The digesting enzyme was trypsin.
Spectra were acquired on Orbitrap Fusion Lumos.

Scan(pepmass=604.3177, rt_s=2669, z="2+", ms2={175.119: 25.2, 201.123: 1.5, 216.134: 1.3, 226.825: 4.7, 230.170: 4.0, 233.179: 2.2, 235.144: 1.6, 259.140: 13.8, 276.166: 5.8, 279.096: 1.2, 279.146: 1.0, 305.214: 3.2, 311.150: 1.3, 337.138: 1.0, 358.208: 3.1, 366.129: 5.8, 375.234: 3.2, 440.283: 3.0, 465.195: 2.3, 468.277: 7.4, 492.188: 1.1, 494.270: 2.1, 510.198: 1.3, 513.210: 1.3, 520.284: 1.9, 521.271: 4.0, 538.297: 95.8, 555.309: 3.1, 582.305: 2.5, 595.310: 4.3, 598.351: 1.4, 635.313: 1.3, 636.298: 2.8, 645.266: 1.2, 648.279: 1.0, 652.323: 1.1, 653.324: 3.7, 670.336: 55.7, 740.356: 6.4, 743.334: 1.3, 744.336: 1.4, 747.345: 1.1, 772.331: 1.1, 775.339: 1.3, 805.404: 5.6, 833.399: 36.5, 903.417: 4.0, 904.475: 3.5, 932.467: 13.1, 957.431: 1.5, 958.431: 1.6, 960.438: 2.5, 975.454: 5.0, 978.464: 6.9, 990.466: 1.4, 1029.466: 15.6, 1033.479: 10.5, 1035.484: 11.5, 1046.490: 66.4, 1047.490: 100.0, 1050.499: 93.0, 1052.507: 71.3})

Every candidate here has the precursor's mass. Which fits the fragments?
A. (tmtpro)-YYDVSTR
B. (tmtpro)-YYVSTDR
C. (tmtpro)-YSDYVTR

C fits best.

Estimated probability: 99%
Annotated peaks: 175.119 y(1); 276.166 y(2); 375.234 y(3); 538.297 y(4); 653.324 y(5); 740.356 y(6); 468.277 b(1); 555.309 b(2); 670.336 b(3); 833.399 b(4); 932.467 b(5); 259.140 y(2)-17; 358.208 y(3)-17; 520.284 y(4)-18; 521.271 y(4)-17; 635.313 y(5)-18; 636.298 y(5)-17; 652.323 b(3)-18; 440.283 a(1); 805.404 a(4); 904.475 a(5); 595.310 parent-18^2; 366.129 internal SDY; 465.195 internal SDYV; 305.214 whole tag